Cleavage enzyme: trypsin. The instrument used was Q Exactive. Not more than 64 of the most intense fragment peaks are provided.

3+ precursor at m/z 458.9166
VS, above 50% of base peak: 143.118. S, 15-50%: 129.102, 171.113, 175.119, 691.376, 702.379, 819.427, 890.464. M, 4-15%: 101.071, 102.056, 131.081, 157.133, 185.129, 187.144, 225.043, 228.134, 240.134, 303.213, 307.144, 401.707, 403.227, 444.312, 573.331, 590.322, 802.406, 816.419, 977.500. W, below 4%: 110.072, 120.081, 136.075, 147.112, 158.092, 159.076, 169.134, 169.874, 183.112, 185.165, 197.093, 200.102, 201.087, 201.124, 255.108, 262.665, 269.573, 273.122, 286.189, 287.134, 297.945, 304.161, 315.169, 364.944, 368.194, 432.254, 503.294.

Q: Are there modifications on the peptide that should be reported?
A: No modifications to list.

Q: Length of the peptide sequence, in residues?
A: The peptide has 14 residues.

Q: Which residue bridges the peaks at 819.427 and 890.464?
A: For a gap of 71.037, the match is alanine (A), with residue mass 71.037.

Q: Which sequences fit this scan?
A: GLGGLSAQTSAEKR - 99%

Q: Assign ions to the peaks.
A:
ion	m/z
y_1	175.12
y_2	303.21
y_3	432.25
y_4	503.29
y_5	590.32
y_6	691.38
y_7	819.43
y_8	890.46
y_9	977.50
b_2	171.11
b_3	228.13
y_1-17	158.09
y_2-17	286.19
y_7-17	802.41
y_7-17^2	401.71
a_2	143.12
int. SA-28	131.08
int. SA	159.08
int. LS-18	183.11
int. AQ	200.10
int. AE	201.09
int. LS	201.12
int. SAQ	287.13
int. GGLS	315.17
Q immonium	101.07
E immonium	102.06
Probable second peptide in the scan: VNEGLVER, 2+, precursor 458.25. Ions: y_2 304.16, y_3 403.23, y_5 573.33, y_6 702.38, y_7 816.42